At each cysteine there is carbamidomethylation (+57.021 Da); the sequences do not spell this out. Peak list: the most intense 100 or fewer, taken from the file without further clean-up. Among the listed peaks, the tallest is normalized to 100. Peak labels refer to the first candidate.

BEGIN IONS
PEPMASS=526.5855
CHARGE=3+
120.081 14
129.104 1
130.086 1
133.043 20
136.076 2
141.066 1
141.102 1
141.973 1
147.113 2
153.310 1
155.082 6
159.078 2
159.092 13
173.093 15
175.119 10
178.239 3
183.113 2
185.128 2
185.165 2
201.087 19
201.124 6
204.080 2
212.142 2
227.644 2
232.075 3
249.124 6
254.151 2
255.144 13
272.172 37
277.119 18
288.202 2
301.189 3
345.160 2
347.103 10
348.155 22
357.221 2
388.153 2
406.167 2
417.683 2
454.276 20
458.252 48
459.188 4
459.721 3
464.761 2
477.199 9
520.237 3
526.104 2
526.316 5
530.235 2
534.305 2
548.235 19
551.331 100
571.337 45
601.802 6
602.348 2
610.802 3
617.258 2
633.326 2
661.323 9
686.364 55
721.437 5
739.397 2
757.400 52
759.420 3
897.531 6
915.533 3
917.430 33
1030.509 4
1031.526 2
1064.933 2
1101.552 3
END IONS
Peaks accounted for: 120.08 [immonium F], 133.04 [immonium C(cam)], 159.09 [immonium W], 173.09 [a2+], 175.12 [y1+], 185.13 [internal AL], 201.09 [b2+], 204.08 [internal CA-CO], 232.08 [internal CA], 249.12 [internal EF-CO], 255.14 [y2-NH3+], 272.17 [y2+], 277.12 [internal EF], 345.16 [internal ALC], 347.10 [internal CAD], 348.16 [b3+], 458.25 [y3+], 459.19 [b4-H2O+], 477.20 [b4+], 548.24 [b5+], 571.34 [y4+], 633.33 [a6+], 661.32 [b6+], 686.36 [y5+], 757.40 [y6+], 917.43 [y7+], 1030.51 [y8+], 1101.55 [y9+]
Sequence: AEFEALCADLWPR
Posterior probability: 99%
Formula: C71H104N18O21S
Calculated mass: 1576.7344 Da
Intensity explained: 68%
From protein: Hypoxia up-regulated protein 1 (LOC113508064, A0A7E5X2D5)
Protein positions: 338-350
Measured neutral mass: 1576.735 Da

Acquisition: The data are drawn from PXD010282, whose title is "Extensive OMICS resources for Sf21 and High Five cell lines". The study's record names Spodoptera frugiperda and Trichoplusia ni. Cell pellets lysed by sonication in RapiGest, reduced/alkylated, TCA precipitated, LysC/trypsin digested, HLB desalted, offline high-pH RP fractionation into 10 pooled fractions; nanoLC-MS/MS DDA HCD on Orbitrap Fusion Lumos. Recorded for this sample: strain: High Five; material: cells; extract: tryptic peptides, high pH reversed-phase prefractionated; method: MaxQuant Andromeda peak list, HCD FTMS. The digest was prepared with trypsin. Fragments with a clear isotope pattern were recalculated as singly charged ions.